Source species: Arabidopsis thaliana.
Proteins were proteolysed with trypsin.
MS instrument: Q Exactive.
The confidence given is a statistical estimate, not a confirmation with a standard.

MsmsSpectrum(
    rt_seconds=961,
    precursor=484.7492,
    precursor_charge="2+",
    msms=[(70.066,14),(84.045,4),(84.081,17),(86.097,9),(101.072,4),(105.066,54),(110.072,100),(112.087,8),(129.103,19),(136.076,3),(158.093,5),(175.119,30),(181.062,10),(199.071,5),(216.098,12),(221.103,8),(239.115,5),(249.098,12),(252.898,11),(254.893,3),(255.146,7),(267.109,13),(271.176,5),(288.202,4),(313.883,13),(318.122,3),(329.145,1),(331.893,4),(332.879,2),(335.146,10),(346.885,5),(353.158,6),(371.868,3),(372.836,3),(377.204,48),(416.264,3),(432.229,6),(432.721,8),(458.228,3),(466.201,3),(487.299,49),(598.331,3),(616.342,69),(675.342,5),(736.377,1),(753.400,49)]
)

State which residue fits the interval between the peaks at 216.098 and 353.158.
Measured gap 137.060 versus residue mass 137.059: a match to histidine (H).

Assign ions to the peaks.
175.12 -> y1 +R | 288.20 -> y2 +I | 416.26 -> y3 +Q | 487.30 -> y4 +A | 616.34 -> y5 +E | 753.40 -> y6 +H | 377.20 -> y6^2 | 216.10 -> b2 +SQ | 353.16 -> b3 +H | 158.09 -> y1-NH3 | 271.18 -> y2-NH3 | 598.33 -> y5-H2O | 736.38 -> y6-NH3 | 432.23 -> y7-H2O^2 | 432.72 -> y7-NH3^2 | 199.07 -> b2-NH3 | 335.15 -> b3-H2O | 239.12 -> internal HE-CO | 249.10 -> internal HE-H2O | 267.11 -> internal HE | 329.15 -> internal EAQ | 84.05 -> immonium E-H2O | 86.10 -> immonium L/I | 101.07 -> immonium Q | 110.07 -> immonium H | 112.09 -> immonium R-NH3

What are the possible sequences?
SQHEAQIR (confident)

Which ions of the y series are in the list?
y1, y2, y3, y4, y5 and y6.

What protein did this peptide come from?
At2g36290 (At2g36290, Q84VY8), residues 286 to 293 (other genes whose proteins hold it: 2).